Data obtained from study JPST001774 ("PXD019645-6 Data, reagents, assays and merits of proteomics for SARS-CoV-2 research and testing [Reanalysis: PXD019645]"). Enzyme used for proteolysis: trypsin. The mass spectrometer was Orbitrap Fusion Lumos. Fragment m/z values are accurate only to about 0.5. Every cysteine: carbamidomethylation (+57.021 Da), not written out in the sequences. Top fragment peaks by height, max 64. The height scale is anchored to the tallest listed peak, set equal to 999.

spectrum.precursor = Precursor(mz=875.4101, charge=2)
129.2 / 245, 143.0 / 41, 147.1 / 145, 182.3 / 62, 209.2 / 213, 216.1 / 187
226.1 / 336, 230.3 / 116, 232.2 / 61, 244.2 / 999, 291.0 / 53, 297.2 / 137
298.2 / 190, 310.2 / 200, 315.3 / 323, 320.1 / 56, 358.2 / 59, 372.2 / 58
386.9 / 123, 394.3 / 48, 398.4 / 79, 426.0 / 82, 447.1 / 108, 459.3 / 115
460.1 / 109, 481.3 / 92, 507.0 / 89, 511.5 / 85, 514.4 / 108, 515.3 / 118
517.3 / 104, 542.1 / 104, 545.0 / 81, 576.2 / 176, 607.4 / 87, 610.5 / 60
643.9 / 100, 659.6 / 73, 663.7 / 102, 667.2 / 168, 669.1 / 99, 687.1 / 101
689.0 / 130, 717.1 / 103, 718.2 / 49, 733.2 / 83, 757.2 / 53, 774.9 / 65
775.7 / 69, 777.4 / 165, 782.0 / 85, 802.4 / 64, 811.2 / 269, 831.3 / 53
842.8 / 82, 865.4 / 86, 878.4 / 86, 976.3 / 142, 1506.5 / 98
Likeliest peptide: KADSDSEDKGEESKPK
Confidence in the match: 0.99
Modifications: none | Formula: C70H116N20O32 | Precursor error: -0.5 ppm | Residues whose order the peaks leave open: K1-D3, S4-D5, S6-E7, D8-K9, G10-E12
Peak assignments:
- 244.2: y_2
- 226.1: y_2-18
- 315.3: b_3
- 129.2: y_1-18
- 298.2: b_3-17
- 576.2: a_6
- 147.1: y_1
- 976.3: b_9
- 297.2: b_3-18
- 459.3: y_4
- 517.3: b_5
- 1506.5: b_14
- 733.2: b_7
- 182.3: b_2-18
- 372.2: y_3
- 831.3: b_8-17